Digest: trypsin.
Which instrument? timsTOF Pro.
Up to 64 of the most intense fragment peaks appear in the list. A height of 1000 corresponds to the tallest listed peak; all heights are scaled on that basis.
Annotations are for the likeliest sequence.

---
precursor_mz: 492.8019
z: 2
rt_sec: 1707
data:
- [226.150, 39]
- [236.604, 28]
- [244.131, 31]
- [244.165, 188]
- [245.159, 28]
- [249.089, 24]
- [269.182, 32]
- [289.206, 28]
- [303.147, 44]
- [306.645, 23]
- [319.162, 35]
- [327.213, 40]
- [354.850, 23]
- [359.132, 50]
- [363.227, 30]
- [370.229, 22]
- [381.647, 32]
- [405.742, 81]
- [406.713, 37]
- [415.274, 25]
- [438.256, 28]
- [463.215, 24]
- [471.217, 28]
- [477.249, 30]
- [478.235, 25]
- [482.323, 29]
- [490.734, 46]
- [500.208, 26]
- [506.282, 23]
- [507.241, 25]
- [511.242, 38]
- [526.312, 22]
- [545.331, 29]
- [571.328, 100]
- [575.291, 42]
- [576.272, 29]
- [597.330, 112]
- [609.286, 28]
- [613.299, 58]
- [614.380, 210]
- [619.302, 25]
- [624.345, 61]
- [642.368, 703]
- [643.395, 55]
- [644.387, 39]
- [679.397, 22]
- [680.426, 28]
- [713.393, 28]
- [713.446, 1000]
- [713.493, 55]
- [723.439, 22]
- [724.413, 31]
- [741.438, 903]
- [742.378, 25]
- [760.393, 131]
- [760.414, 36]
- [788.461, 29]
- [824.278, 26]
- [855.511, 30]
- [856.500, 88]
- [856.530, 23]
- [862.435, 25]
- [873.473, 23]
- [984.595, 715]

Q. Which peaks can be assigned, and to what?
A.
713.446 → a7+
741.438 → b7+
984.595 → prec+
642.368 → b6+
244.165 → y2+
571.328 → b5+
327.213 → b3+
724.413 → b7-NH3+

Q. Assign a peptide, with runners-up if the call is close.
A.
1. RIGPFAVPK | high, 90%

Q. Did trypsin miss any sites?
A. 1 left uncut: after R1.

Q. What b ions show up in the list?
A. b3, b5, b6 and b7.